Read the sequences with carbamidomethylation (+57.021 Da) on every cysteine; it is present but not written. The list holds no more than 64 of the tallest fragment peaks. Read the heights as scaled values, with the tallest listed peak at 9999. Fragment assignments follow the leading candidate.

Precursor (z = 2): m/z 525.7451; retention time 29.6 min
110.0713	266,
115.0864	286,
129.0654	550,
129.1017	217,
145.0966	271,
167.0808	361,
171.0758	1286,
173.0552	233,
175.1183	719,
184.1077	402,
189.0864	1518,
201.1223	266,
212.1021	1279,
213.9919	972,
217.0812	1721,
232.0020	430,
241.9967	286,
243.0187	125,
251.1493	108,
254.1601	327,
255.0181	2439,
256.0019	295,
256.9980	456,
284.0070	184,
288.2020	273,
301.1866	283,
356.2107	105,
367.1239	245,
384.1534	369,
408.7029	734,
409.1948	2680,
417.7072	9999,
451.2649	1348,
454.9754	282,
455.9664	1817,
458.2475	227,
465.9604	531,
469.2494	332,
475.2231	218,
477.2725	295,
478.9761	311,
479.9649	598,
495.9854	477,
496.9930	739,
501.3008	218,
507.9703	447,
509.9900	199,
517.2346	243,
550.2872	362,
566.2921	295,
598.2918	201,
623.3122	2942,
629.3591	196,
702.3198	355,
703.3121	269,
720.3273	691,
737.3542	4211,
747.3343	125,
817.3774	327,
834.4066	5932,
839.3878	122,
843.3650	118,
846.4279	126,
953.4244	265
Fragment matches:
173.0552: int GD
175.1183: y_1
184.1077: int PN-CO
189.0864: a_2
212.1021: int PN
217.0812: b_2
288.2020: y_2
408.7029: y_7-H2O^2+
409.1948: y_7-NH3^2+
417.7072: y_7^2+
451.2649: y_3
475.2231: y_8^2+
517.2346: p-NH3^2+
566.2921: y_4
623.3122: y_5
720.3273: y_6-NH3
737.3542: y_6
817.3774: y_7-NH3
834.4066: y_7
Top candidate: TDPNGDYIR
Match probability: 99%
Next best: none found
Mods: none | Elemental formula: C44H67N13O17 | Mass error: -2.0 ppm | Intensity explained: 66% | Bond coverage: 8 of 8 | Protein match: Cryptochrome-1 (CRY1, Q16526) | Protein's organism: Homo sapiens | Neutral mass: 1049.476 Da | Residues the ladder does not order: none
Further peaks fit a co-eluting peptide: RPSQEEDTQSIGPK, charge 3, m/z 524.59; its peaks: b_2 254.1601, y_3 301.1866, b_4 469.2494, y_5 501.3008, b_5 598.2918, y_6 629.3591

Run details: The origin of the sample is Homo sapiens. Digestion enzyme: trypsin. Precursor fragmentation: HCD.